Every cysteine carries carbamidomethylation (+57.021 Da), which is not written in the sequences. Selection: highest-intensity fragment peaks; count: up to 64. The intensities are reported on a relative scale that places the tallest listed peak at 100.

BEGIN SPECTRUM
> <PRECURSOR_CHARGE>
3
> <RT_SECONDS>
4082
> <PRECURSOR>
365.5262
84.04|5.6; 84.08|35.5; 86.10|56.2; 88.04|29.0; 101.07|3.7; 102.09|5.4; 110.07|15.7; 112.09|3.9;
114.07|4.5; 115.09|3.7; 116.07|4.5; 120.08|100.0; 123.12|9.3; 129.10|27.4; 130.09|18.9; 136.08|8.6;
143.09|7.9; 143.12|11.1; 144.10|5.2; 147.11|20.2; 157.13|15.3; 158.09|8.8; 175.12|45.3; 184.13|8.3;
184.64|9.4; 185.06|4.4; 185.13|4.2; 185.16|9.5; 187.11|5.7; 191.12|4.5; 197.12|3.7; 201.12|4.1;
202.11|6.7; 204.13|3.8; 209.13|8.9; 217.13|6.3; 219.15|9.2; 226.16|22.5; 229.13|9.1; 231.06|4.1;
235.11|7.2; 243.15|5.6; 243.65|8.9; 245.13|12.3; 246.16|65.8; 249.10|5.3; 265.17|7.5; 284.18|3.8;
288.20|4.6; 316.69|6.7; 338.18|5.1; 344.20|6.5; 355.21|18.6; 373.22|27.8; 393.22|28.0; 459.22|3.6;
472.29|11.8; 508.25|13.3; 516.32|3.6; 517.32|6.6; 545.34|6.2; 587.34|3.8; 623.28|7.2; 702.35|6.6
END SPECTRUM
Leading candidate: KPFVDDFAR (very high, 99%)
Mods: none; Chemical formula: C51H75N13O14; Precursor mass error: +1.0 ppm; Share of listed intensity explained: 57%; Cleavages seen: 7 of 8; Protein: Spectrin beta chain (sma-1, G5EFW3); Taxon: Caenorhabditis elegans; Precursor neutral mass: 1093.557 Da; Order taken from the database: K1-P2
Ion assignments: [(84.08, "imm K-NH3"), (88.04, "imm D"), (112.09, "imm R-NH3"), (120.08, "imm F"), (158.09, "y1-NH3"), (175.12, "y1"), (197.12, "y3(2+)"), (209.13, "b2-NH3"), (217.13, "int. PF-CO"), (226.16, "b2"), (229.13, "y2-NH3"), (231.06, "int. DD"), (245.13, "int. PF"), (246.16, "y2"), (344.20, "int. PFV"), (355.21, "b3-H2O"), (373.22, "b3"), (393.22, "y3"), (459.22, "int. PFVD"), (472.29, "b4"), (508.25, "y4"), (623.28, "y5"), (702.35, "b6")]

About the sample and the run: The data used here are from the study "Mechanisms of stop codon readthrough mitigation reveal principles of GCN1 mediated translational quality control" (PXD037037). Species in the dataset: Caenorhabditis elegans and Homo sapiens. Cleavage enzyme: trypsin. Instrument: Q Exactive HF, HCD.